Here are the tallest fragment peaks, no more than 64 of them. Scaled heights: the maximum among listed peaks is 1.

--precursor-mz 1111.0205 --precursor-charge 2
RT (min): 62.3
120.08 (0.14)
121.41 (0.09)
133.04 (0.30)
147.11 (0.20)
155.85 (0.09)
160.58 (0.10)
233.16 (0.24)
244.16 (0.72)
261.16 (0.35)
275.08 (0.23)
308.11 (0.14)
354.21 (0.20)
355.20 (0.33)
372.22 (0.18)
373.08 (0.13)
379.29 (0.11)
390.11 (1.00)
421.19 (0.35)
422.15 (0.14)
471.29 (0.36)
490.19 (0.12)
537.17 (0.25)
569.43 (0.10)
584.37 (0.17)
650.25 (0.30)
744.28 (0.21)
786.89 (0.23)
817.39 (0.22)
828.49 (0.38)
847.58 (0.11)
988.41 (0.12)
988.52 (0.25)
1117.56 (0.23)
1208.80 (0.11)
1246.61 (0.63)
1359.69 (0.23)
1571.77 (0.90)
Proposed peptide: IFC(cam)NDPDIEEC(cam)PFIVQPK [0.99]
Modifications: carbamidomethylation on C3 and carbamidomethylation on C11 | Error: +1.5 ppm | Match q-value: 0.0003 | Observed mass: 2220.026 Da
Peak annotations:
120.08: immonium F
133.04: immonium C(cam)
147.11: y1
233.16: a2
244.16: y2
261.16: b2
275.08: internal C(cam)N
308.11: internal FC(cam)
354.21: y3-18
355.20: y3-17
372.22: y3
390.11: internal C(cam)ND
421.19: b3
422.15: internal FC(cam)N
471.29: y4
537.17: internal FC(cam)ND
584.37: y5
650.25: b5
744.28: internal PDIEEC(cam)
828.49: y7
988.52: y8
1117.56: y9
1246.61: y10
1359.69: y11
1571.77: y13

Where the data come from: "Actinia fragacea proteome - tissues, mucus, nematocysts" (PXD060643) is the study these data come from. The material is from Actinia fragacea. enzyme=trypsin. Measurements were performed with Q Exactive HF as the instrument.